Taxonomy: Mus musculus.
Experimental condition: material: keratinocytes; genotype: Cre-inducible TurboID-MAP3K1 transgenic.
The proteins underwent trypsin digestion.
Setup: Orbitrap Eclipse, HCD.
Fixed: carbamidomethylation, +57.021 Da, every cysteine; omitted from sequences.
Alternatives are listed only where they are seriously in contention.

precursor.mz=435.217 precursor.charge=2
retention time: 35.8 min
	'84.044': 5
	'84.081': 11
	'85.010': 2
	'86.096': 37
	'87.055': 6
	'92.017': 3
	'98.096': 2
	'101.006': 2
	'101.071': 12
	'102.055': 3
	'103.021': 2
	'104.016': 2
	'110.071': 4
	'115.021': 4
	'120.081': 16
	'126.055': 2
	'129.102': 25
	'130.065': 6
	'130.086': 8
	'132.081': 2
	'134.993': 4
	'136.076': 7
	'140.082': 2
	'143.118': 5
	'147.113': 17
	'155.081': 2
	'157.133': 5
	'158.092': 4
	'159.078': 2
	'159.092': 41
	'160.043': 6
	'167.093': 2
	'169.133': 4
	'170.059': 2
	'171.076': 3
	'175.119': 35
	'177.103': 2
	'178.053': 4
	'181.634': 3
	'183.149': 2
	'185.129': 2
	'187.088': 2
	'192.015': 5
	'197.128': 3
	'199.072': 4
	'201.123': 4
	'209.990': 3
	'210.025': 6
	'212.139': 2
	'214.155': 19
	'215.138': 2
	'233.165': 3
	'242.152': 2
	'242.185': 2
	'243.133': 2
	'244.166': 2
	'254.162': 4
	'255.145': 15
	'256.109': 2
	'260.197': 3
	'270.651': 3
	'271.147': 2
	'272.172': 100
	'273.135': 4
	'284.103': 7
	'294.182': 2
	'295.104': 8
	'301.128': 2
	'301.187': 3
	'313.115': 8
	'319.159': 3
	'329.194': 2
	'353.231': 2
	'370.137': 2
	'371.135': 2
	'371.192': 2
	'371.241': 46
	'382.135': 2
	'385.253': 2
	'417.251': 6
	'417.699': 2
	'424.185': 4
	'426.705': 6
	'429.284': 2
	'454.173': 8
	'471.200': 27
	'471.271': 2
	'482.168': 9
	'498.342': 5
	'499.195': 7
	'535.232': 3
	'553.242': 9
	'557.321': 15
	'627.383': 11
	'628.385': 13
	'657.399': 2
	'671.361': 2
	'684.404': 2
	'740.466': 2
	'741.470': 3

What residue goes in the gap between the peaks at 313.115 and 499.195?
The distance between the peaks is 186.080, which fits the residue mass of tryptophan (W), 186.079.

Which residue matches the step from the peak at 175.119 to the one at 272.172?
It works out to 97.053, which fits proline (P) (residue mass 97.053).

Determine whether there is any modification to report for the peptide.
Yes, it bears cyclisation to pyroglutamate on the N-terminus.

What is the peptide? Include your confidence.
  (pyro)-QSNWVPR, probability 98%

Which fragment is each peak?
175.12 (y1), 272.17 (y2), 371.24 (y3), 557.32 (y4), 671.36 (y5), 199.07 (b2), 313.12 (b3), 499.20 (b4), 158.09 (y1-NH3), 254.16 (y2-H2O), 255.15 (y2-NH3), 353.23 (y3-H2O), 270.65 (y4-NH3++), 371.19 (y6-NH3++), 295.10 (b3-H2O), 482.17 (b4-NH3), 84.04 (a1), 171.08 (a2), 471.20 (a4), 426.71 (prec-NH3++), 169.13 (internal-VP-CO), 197.13 (internal-VP), 273.14 (internal-NW-CO), 301.13 (internal-NW), 87.06 (immonium N), 101.07 (immonium Q), 159.09 (immonium W)

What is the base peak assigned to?
Peak at m/z 272.172, assigned y2: the last 2 residues (PR), charge 1+.

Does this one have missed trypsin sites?
It has none.

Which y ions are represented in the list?
y1, y2, y3, y4 and y5.

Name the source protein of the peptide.
Eukaryotic translation initiation factor 4 gamma 1 (Eif4g1, Q6NZJ6), residues 991 to 997.